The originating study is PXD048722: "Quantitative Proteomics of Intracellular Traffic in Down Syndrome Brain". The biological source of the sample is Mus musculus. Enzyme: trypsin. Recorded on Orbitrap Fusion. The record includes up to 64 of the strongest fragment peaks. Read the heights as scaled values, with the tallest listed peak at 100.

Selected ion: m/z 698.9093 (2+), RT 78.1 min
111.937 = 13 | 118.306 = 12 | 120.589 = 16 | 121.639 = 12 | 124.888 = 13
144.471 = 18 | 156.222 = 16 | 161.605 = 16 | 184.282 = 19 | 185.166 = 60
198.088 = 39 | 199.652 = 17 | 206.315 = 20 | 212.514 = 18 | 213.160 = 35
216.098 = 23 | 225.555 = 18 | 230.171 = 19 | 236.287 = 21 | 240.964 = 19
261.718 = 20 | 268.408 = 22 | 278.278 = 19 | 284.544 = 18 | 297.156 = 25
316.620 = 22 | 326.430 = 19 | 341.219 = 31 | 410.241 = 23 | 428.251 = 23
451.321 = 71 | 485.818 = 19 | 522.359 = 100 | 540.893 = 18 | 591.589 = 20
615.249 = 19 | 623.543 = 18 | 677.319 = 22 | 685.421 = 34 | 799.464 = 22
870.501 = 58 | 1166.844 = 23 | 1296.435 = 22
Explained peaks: 522.359: y2; 451.321: y1; 185.166: a2; 870.501: y5; 198.088: internal QS-H2O; 213.160: b2; 685.421: y3; 341.219: b3; 410.241: b4-H2O; 428.251: b4; 216.098: internal QS; 799.464: y4
Best candidate: VIQSVANYAK(+304.21) (high)
Modified residues: a TMTpro tag on K10
Chemical formula: C57[13C]7H106N14[15N]2O18
Precursor error: -0.4 ppm
Matched intensity: 48%
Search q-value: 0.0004
Source protein: Cyclin-G-associated kinase (Gak, Q99KY4)
Protein positions: 394-403
Organism: Mus musculus